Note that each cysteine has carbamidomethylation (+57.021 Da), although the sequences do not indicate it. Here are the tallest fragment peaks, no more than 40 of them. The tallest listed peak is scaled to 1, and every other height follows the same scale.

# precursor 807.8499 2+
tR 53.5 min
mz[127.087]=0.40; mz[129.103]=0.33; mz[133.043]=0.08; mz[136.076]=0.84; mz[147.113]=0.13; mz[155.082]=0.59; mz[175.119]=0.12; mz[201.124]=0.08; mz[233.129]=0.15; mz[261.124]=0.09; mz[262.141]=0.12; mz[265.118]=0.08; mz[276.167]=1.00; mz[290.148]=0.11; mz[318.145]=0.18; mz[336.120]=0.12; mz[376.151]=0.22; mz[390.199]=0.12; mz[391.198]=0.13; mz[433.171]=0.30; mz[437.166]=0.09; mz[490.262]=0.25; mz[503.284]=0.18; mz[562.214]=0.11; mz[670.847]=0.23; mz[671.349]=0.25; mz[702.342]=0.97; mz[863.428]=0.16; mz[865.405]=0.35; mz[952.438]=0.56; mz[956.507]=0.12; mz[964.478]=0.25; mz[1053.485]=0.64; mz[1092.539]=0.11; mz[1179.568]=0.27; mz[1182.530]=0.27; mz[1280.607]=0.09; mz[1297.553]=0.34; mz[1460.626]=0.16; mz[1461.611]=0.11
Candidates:
1. GPYDETSYPDVDTR [99%]
Modifications: none; Molecular formula: C69H99N17O28; Calculated monoisotopic mass: 1613.6845 Da; Precursor mass error: +0.4 ppm; Share of listed intensity explained: 73%; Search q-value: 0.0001; Protein match: Vacuolar protein sorting-associated protein 29 (GL50803_00103855, A0A644F1B7); Position in protein: 64-77; Species: Giardia intestinalis; Measured neutral mass: 1613.685 Da
Fragment ions:
a2: 127.087
imm. Y: 136.076
b2: 155.082
y1: 175.119
PY-CO internal: 233.129
PY internal: 261.124
y2: 276.167
a3: 290.148
b3: 318.145
PYD internal: 376.151
y3: 391.198
b4: 433.171
y4: 490.262
b5: 562.214
y6: 702.342
y7: 865.405
y8: 952.438
y9: 1053.485
y10: 1182.530
y11: 1297.553
y12: 1460.626

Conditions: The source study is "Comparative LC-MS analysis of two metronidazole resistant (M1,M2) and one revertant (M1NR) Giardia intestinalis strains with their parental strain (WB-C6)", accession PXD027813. The sample was prepared from Giardia lamblia ATCC 50803. Recorded for this sample: material: trophozoite cells; medium: TYI-S-33; strain: WB-C6; genotype: parental, metronidazole sensitive. Proteins were digested with trypsin. Acquired on Q Exactive Plus with HCD.